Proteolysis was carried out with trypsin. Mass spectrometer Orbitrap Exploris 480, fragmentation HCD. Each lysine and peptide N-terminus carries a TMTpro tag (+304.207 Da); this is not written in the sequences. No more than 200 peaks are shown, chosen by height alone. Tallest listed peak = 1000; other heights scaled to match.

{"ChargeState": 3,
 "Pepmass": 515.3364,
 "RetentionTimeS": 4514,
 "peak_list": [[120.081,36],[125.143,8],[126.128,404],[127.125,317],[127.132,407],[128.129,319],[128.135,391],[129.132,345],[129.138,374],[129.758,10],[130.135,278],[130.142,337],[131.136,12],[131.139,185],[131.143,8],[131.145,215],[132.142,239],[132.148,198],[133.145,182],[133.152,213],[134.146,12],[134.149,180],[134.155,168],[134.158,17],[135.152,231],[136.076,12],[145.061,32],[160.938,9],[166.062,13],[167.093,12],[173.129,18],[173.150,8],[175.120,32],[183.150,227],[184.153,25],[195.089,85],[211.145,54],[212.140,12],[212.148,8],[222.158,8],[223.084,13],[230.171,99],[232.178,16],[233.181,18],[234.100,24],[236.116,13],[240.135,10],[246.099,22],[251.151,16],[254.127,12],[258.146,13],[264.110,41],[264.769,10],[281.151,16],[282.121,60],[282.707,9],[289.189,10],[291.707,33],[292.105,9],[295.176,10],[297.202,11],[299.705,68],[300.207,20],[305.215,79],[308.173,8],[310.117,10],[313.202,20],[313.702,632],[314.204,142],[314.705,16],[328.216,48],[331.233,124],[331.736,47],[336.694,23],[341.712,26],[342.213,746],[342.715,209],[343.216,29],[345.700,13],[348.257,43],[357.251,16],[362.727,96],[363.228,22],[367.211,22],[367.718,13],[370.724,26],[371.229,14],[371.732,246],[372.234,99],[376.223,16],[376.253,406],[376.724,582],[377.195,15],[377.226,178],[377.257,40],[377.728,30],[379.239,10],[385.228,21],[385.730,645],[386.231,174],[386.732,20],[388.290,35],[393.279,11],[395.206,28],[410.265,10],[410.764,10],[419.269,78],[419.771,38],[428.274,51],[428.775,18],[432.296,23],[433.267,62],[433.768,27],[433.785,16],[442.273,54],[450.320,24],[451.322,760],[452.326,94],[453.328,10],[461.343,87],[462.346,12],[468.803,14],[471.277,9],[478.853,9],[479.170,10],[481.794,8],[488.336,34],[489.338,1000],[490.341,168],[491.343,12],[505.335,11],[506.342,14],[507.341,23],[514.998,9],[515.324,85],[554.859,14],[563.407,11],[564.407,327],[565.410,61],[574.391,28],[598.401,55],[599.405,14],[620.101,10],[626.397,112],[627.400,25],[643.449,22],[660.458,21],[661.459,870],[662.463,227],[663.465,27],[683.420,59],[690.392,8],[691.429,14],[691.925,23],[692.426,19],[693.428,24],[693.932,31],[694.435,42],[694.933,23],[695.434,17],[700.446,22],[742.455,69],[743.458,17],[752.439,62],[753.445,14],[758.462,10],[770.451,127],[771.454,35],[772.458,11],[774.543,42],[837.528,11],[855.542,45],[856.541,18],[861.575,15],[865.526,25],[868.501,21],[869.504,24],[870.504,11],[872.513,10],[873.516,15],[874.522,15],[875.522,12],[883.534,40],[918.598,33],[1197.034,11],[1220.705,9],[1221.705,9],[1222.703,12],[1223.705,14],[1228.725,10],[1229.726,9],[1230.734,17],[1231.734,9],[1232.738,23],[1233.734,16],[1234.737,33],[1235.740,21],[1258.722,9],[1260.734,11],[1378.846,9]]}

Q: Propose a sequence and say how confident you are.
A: AIHGSLPIK
Chance of being right: 0.99

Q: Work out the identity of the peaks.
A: 489.338 -> b2, 661.459 -> y3, 451.322 -> y1, 342.213 -> b4++, 385.730 -> b5++, 313.702 -> b3++, 376.724 -> b5-H2O++, 127.132 -> reporter ion, 376.253 -> b1, 126.128 -> reporter ion, 128.135 -> reporter ion, 129.138 -> reporter ion, 129.132 -> reporter ion, 130.142 -> reporter ion, 564.407 -> y2, 128.129 -> reporter ion, 127.125 -> reporter ion, 130.135 -> reporter ion, 132.142 -> reporter ion, 135.152 -> reporter ion, 662.463 -> y3 M+1, 183.150 -> int(LP-CO), 131.145 -> reporter ion, 133.152 -> reporter ion, 342.715 -> b4++ M+1, 132.148 -> reporter ion, 131.139 -> reporter ion, 133.145 -> reporter ion, 134.149 -> reporter ion, 377.226 -> b5-H2O++ M+1, 386.231 -> b5++ M+1, 490.341 -> b2 M+1, 134.155 -> reporter ion, 314.204 -> b3++ M+1, 770.451 -> b5, 331.233 -> y3++, 626.397 -> b3, 452.326 -> y1 M+1, 461.343 -> a2, 195.089 -> int(HG), 305.215 -> tag ion, 742.455 -> a5, 752.439 -> b5-H2O, 433.267 -> b6-H2O++, 565.410 -> y2 M+1, 282.121 -> int(HGS), 683.420 -> b4, 598.401 -> a3, 211.145 -> int(LP), 442.273 -> b6++, 331.736 -> y3++ M+1, 855.542 -> a6, 348.257 -> a1, 774.543 -> y4, 264.110 -> int(HGS-H2O), 883.534 -> b6, 771.454 -> b5 M+1, 918.598 -> y6, 145.061 -> int(GS), 377.728 -> b5-H2O++ M+2, 343.216 -> b4++ M+2, 395.206 -> int(IHGS), 663.465 -> y3 M+2, 433.768 -> b6-H2O++ M+1, 184.153 -> int(LP-CO) M+1, 865.526 -> b6-H2O, 627.400 -> b3 M+1, 643.449 -> y3-H2O, 386.732 -> b5++ M+2, 856.541 -> a6 M+1, 134.158 -> reporter ion, 743.458 -> a5 M+1, 314.705 -> b3++ M+2, 251.151 -> int(IH), 861.575 -> y5, 753.445 -> b5-H2O M+1, 599.405 -> a3 M+1, 258.146 -> int(GSL), 167.093 -> int(HG-CO), 491.343 -> b2 M+2, 134.146 -> reporter ion, 462.346 -> a2 M+1, 131.136 -> reporter ion, 772.458 -> b5 M+2, 240.135 -> int(GSL-H2O), 453.328 -> y1 M+2, 282.707 -> y2++, 308.173 -> int(IHG), 481.794 -> b7-H2O++, 212.148 -> int(LP) M+1, 131.143 -> reporter ion

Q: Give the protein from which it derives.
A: Pre-mRNA-processing factor 39 (Prpf39, Q8K2Z2), residues 554 to 562.

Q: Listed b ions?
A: b1, b2, b3, b4, b5 and b6.

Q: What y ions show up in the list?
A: y1, y2, y3, y4, y5 and y6.